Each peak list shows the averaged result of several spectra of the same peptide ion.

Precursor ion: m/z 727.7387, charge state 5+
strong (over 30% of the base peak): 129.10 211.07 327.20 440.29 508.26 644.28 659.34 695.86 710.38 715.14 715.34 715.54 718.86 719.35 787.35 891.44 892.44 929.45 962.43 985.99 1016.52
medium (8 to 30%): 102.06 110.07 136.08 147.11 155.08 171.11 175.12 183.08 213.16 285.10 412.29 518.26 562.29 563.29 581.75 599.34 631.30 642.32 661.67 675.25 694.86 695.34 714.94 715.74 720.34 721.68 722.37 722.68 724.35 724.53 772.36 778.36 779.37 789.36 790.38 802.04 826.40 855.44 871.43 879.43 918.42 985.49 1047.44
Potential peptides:
#1 M[Oxidation]HQFDKVEMVQIVRPEDSM[Oxidation]AALEEM[Oxidation]TGHAEK (moderate, 80%)
#2 MHQFDKVEM[Oxidation]VQIVRPEDSM[Oxidation]AALEEM[Oxidation]TGHAEK (very weak, 5%)
#3 another sequence or form (very weak, 15%)
The peaks do not settle the modification site.
Protein's organism: Escherichia coli
Matched peaks for the leading candidate:
imm E	102.06
imm H	110.07
y1-H2O	129.10
y1	147.11
b2	285.10
b9++	581.75
b10++	631.30
y6	642.32
b5	675.25
precursor-CH4SO^5	714.94
precursor-CH4SO^5 isotope	715.14
precursor-CH4SO^5 2nd isotope	715.34
precursor-CH4SO^5 3rd isotope	715.54
precursor-NH3^5	724.35
b19+++	778.36
y7	789.36
b20+++	802.04
b14++	879.43
y9	1047.44

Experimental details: The sample under study is from Escherichia coli. Dissociation method: HCD.